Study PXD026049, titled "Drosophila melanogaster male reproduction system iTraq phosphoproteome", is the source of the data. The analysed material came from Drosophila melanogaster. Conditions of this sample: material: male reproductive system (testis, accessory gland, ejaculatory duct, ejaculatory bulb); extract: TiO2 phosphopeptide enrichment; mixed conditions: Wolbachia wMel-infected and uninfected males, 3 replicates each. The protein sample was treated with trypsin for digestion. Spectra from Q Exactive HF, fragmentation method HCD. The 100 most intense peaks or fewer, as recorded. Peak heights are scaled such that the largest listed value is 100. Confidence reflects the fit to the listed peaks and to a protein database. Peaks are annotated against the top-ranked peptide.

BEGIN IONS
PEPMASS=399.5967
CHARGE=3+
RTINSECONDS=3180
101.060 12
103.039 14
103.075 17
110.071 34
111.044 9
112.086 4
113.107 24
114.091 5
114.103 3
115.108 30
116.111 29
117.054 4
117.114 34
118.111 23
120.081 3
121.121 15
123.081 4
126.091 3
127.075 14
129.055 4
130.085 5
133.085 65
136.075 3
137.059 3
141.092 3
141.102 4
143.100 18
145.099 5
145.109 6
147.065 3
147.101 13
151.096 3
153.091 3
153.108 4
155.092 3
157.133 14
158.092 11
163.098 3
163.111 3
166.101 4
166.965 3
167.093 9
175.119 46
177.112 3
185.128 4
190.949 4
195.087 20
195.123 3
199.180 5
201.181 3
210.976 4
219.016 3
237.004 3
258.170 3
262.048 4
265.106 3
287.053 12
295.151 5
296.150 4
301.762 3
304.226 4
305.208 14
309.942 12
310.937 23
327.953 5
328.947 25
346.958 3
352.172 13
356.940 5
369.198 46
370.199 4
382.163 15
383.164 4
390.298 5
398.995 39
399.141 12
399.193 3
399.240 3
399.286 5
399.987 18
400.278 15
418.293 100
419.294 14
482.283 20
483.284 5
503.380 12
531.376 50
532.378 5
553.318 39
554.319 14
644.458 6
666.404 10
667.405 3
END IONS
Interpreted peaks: 175.12: y1+ +R | 369.20: y3+ +GH | 482.28: y4+ +I | 553.32: y5+ +A | 666.40: y6+ +I | 418.29: b1+ +(itraq8)-L | 531.38: b2+ +L | 644.46: b3+ +I | 158.09: y1-NH3+ | 295.15: y2-NH3+ | 352.17: y3-NH3+ | 390.30: a1+ | 503.38: a2+ | 157.13: internal IA-CO | 167.09: internal GH-CO | 185.13: internal IA | 195.09: internal GH | 110.07: immonium H | 112.09: immonium R-NH3 | 113.11: tag reporter | 114.10: tag reporter | 115.11: tag reporter | 116.11: tag reporter | 117.11: tag reporter | 118.11: tag reporter | 121.12: tag reporter | 370.20: y3+ isotope | 419.29: b1+ isotope | 483.28: y4+ isotope | 532.38: b2+ isotope | 554.32: y5+ isotope | 667.41: y6+ isotope
Call: (itraq8)-LLIAIGHR
Est. probability: 99%
Next best: n/a
Modified residues: an iTRAQ 8-plex tag on the N-terminus; Theoretical neutral mass: 1195.7708 Da; Share of listed intensity explained: 56%; Bond coverage: 6 of 7; Neutral mass: 1195.768 Da; Residues whose order the peaks leave open: G6-H7